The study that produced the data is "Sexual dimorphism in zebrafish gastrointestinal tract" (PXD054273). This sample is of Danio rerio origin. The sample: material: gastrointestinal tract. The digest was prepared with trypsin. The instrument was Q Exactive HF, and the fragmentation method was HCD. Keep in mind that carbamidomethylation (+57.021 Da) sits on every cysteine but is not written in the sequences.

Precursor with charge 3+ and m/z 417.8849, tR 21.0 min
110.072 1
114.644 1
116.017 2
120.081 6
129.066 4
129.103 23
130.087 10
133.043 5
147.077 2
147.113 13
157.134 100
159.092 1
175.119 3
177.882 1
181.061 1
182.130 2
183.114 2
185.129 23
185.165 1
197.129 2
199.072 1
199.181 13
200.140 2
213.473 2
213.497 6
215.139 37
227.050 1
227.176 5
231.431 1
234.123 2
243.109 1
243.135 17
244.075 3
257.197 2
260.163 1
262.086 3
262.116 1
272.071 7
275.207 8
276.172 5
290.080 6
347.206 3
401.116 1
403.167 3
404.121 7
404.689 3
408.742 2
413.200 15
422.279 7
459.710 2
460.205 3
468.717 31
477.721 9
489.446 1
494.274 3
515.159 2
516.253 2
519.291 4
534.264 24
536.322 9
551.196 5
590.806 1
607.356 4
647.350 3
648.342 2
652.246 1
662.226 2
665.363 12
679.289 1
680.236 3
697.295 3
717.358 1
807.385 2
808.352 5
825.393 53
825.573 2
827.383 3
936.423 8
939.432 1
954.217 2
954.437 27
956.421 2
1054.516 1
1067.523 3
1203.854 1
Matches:
1) ALLECENFKK (confidence 0.99)
Modifications: only the fixed ones
Calculated monoisotopic mass: 1250.6329 Da
Intensity explained: 84%
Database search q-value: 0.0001
Residues whose order the peaks leave open: none
Annotation: 120.081 -> Imm-F, 129.103 -> y1-18, 130.087 -> y1-17, 133.043 -> Imm-C(cam), 147.113 -> y1, 157.134 -> a2, 185.129 -> b2, 199.181 -> int LL-28, 215.139 -> int LE-28, 227.176 -> int LL, 243.135 -> int LE, 257.197 -> y2-18, 262.086 -> int EC-28, 272.071 -> int EC-18, 275.207 -> y2, 276.172 -> int FK, 290.080 -> int EC, 403.167 -> int LEC, 404.121 -> int CEN, 404.689 -> y6-17(2+), 413.200 -> y6(2+), 422.279 -> y3, 468.717 -> y7-18(2+), 477.721 -> y7(2+), 516.253 -> int LLEC, 519.291 -> y4-17, 534.264 -> y8(2+), 536.322 -> y4, 551.196 -> int CENF, 590.806 -> y9(2+), 647.350 -> y5-18, 648.342 -> y5-17, 665.363 -> y5, 807.385 -> y6-18, 825.393 -> y6, 936.423 -> y7-18, 954.437 -> y7, 1067.523 -> y8